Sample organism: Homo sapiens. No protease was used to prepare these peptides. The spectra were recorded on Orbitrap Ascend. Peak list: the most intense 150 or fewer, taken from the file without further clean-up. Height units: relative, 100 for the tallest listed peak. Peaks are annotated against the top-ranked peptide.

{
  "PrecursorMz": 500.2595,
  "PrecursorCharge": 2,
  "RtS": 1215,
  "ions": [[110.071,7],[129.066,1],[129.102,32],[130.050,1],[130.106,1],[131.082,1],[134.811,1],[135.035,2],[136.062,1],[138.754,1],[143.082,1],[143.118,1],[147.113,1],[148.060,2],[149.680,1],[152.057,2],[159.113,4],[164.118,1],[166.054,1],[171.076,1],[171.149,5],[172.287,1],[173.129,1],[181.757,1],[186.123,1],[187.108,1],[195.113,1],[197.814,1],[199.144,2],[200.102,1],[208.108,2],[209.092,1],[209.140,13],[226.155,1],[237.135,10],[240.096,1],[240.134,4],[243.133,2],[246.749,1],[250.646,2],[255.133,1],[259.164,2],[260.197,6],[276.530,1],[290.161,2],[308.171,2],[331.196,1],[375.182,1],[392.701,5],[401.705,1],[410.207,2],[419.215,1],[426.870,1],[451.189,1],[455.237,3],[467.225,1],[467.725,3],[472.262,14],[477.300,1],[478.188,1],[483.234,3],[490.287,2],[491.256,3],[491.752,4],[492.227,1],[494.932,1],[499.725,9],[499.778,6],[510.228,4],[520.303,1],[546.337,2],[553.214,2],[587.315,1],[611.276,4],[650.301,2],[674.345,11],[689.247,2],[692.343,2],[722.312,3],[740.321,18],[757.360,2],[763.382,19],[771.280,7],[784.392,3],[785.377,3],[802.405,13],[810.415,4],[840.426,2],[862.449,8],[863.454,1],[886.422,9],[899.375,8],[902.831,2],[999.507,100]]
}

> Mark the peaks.
* 260.197 = y2 +KI
* 490.287 = y4 +TE
* 692.343 = y6 +SD
* 763.382 = y7 +A
* 862.449 = y8 +V
* 237.135 = b2 +HV
* 308.171 = b3 +A
* 510.228 = b5 +SD
* 611.276 = b6 +T
* 740.321 = b7 +E
* 290.161 = b3-H2O
* 722.312 = b7-H2O
* 209.140 = a2
* 491.256 = prec-H2O++
* 999.507 = prec
* 110.071 = H immonium
* 863.454 = y8 isotope

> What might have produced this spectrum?
* HVASDTEKI | 99%

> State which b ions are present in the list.
b2, b3, b5, b6 and b7.

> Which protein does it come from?
Exocyst complex component 7 (EXOC7, Q9UPT5), residues 92 to 100.

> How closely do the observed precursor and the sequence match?
We calculate m/z 500.2589, so the error is +1.2 ppm.